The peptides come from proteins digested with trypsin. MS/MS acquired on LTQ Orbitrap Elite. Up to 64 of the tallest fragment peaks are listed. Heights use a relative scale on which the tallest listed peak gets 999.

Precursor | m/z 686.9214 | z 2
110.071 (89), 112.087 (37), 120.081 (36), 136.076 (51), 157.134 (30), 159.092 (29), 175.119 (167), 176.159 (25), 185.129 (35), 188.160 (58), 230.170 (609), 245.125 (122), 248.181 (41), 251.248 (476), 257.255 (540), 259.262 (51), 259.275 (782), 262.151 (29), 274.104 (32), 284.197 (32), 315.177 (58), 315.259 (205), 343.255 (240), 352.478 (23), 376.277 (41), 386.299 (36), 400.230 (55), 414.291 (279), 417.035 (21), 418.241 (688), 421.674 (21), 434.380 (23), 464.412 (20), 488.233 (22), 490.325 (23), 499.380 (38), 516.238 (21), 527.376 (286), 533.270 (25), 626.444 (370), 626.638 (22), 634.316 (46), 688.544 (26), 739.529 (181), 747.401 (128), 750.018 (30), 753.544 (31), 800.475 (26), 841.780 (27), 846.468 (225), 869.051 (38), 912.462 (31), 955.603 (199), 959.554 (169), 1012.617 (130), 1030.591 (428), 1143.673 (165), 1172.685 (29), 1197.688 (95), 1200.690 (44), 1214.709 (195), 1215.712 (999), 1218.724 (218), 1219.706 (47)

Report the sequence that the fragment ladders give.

The precursor at m/z 686.9214, charge 2+, has a neutral mass of 1371.828 Da.

Beginning at water plus a proton (19.018), read the y ions from the C-terminus:
y1 175.119: +156.101 = R
y2 262.151: +87.032 = S
y 418.241: +156.090 = a gap consistent with R, or G + V
y 533.270: +115.029 = D
y 634.316: +101.046 = T
y 747.401: +113.085 = L/I
y 846.468: +99.067 = V
y 959.554: +113.086 = L/I
y 1030.591: +71.037 = A
Intact peptide (MH+) less the final y ion: 342.24 = L/I with the terminal +229.16

Starting from a proton (1.007), the b series reads from the N-terminus:
b1 343.255: +342.248 = L/I with the terminal +229.16
b2 414.291: +71.036 = A
b3 527.376: +113.085 = L/I
b4 626.444: +99.068 = V
b5 739.529: +113.085 = L/I
b7 955.603: +216.074 = a gap consistent with D + T, or E + S
b8 1012.617: +57.014 = G
Whole peptide (MH+, less water) minus the last b ion: 342.21 = residues left unassigned

Given the precursor mass, the b ion at 1012.617 and the y ion at 262.151 break bonds that are 99.07 apart: V

Spectrum assigned to [+229.1629]-LAIVLTDGVSR (calc. 1371.829 Da). Telling L from I takes more than these masses.

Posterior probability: 0.99
Interpreted peaks: y4 418.241, intact tag 230.170, y10 1030.591, b4 626.444, b3 527.376, b2 414.291, b1 343.255, y8 846.468, a1 315.259, b7 955.603, b5 739.529, y9 959.554, y1 175.119, b8 1012.617, y7 747.401, y2-NH3 245.125, y4-H2O 400.230, y6 634.316, a3 499.380, immonium R-NH3 112.087, a2 386.299, int. AI 185.129, int. TDG 274.104, int. AIV 284.197, int. AI-CO 157.134, y2 262.151, y5 533.270, y5-NH3 516.238